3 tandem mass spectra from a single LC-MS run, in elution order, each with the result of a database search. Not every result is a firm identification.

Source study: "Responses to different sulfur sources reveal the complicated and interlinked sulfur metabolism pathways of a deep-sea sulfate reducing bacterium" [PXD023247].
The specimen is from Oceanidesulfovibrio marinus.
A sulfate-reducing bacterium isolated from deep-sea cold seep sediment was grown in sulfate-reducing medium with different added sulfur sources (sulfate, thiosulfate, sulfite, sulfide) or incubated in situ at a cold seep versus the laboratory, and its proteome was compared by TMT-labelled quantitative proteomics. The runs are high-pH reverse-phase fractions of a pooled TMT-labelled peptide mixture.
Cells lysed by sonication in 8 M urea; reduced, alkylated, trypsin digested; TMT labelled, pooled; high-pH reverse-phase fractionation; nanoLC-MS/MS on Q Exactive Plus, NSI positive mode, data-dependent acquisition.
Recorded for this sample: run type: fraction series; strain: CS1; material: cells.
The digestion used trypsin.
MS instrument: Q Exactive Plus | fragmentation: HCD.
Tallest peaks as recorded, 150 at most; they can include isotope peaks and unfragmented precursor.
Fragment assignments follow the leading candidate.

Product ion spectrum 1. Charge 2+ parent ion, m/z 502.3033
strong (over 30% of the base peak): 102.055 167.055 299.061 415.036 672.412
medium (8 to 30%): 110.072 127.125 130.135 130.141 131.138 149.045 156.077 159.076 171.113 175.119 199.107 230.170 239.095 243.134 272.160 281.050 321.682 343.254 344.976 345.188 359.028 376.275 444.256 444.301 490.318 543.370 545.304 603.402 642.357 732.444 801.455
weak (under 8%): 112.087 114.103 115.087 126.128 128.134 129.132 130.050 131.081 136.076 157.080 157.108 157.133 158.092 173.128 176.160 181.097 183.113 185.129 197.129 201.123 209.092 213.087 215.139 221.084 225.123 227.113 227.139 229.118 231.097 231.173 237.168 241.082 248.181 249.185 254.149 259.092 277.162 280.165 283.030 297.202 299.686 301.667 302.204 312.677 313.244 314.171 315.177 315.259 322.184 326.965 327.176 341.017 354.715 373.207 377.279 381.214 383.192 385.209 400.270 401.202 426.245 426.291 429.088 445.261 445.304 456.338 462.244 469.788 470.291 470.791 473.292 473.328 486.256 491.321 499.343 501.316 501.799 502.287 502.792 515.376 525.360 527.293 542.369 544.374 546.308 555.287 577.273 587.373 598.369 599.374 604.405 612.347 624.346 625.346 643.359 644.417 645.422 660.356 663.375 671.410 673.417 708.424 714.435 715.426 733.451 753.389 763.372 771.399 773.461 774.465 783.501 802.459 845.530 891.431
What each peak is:
376.275: y1
490.318: y2
603.402: y3
732.444: y4
845.530: y5
159.076: b2
272.160: b3
401.202: b4
473.292: y2-NH3
714.435: y4-H2O
254.149: b3-H2O
383.192: b4-H2O
373.207: a4
102.055: Imm-E
230.170: whole tag
126.128: reporter
127.125: reporter
128.134: reporter
129.132: reporter
130.135: reporter
130.141: reporter
131.138: reporter
231.173: whole tag M+1
377.279: y1 M+1
491.321: y2 M+1
604.405: y3 M+1
733.451: y4 M+1
Call: SALELNK(tmt), 0.70

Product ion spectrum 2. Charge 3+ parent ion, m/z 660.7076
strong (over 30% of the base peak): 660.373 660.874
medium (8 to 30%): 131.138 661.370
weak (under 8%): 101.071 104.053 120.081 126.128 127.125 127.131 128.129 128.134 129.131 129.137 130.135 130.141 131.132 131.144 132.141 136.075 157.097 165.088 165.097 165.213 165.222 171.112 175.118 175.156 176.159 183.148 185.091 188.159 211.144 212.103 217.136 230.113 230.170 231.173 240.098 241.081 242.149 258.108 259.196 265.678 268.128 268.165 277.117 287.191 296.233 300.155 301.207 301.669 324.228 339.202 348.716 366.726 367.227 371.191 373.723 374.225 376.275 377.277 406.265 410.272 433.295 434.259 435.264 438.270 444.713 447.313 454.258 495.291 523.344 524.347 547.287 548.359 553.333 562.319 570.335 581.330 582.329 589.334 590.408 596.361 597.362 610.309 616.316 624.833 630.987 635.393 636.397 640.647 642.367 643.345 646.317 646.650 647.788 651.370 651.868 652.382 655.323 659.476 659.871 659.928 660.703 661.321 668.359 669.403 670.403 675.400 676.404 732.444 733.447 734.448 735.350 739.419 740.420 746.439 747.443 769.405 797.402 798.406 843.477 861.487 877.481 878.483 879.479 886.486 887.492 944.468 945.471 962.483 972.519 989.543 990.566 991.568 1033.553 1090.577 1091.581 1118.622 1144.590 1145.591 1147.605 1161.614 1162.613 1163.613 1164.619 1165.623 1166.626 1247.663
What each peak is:
376.275: y1
447.313: y2
548.359: y3
635.393: y4
732.444: y5
366.726: y5 2+
861.487: y6
989.543: y7
562.319: b4
675.400: b5
746.439: b6
877.481: b7
990.566: b8
1118.622: b9
1247.663: b10
265.678: y3-H2O 2+
843.477: y6-H2O
972.519: y7-NH3
660.373: precursor 3+
242.149: int(GLA)
371.191: int(IQE)
101.071: Imm-Q
104.053: Imm-M
120.081: Imm-F
230.170: whole tag
126.128: reporter
127.125: reporter
127.131: reporter
128.129: reporter
128.134: reporter
129.131: reporter
129.137: reporter
130.135: reporter
130.141: reporter
131.132: reporter
131.138: reporter
131.144: reporter
132.141: reporter M+1
231.173: whole tag M+1
367.227: y5 2+ M+1
377.277: y1 M+1
636.397: y4 M+1
660.703: precursor 3+ M+1
676.404: b5 M+1
733.447: y5 M+1
734.448: y5 M+2
747.443: b6 M+1
878.483: b7 M+1
879.479: b7 M+2
991.568: b8 M+1
Call: (tmt)-FAGGLAMIQEPSTAK(tmt) at M+1, 0.98
Modifications: a TMT 6/10/11-plex tag on the N-terminus and a TMT 6/10/11-plex tag on K15
Matched intensity: 56%
Residues whose order the peaks leave open: F1-G4

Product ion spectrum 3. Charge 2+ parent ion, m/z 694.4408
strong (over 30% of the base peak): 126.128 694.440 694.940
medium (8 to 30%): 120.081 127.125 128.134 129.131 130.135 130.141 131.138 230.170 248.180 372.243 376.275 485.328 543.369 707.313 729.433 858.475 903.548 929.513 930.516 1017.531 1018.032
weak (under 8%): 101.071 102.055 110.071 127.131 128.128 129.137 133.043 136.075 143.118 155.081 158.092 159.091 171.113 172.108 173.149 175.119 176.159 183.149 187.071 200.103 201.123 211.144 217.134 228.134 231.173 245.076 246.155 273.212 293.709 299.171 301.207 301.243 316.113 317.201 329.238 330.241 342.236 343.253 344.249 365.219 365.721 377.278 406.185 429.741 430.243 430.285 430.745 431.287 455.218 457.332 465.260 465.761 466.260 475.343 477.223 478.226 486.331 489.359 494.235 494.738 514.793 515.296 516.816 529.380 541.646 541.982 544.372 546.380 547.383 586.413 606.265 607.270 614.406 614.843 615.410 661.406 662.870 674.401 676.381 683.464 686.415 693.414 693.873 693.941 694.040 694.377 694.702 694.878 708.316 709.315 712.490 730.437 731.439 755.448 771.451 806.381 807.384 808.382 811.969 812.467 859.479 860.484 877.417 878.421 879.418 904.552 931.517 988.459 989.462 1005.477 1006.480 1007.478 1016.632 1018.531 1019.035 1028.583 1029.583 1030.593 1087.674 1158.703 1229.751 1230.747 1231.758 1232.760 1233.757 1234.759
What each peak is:
376.275: y1
475.343: y2
903.548: y5
1016.632: y6
1087.674: y7
301.207: b1
372.243: b2
485.328: b3
676.381: y3-NH3
273.212: a1
344.249: a2
457.332: a3
694.440: precursor 2+
159.091: Imm-W
230.170: whole tag
126.128: reporter
127.125: reporter
127.131: reporter
128.128: reporter
128.134: reporter
129.131: reporter
129.137: reporter
130.135: reporter
130.141: reporter
131.138: reporter
231.173: whole tag M+1
377.278: y1 M+1
486.331: b3 M+1
694.940: precursor 2+ M+1
904.552: y5 M+1
Call: (tmt)-AALPIW(diox)VK(tmt), 0.90
Modifications: a TMT 6/10/11-plex tag on the N-terminus, dioxidation on W6 and a TMT 6/10/11-plex tag on K8
Matched intensity: 48%
Residues whose order the peaks leave open: P4-W6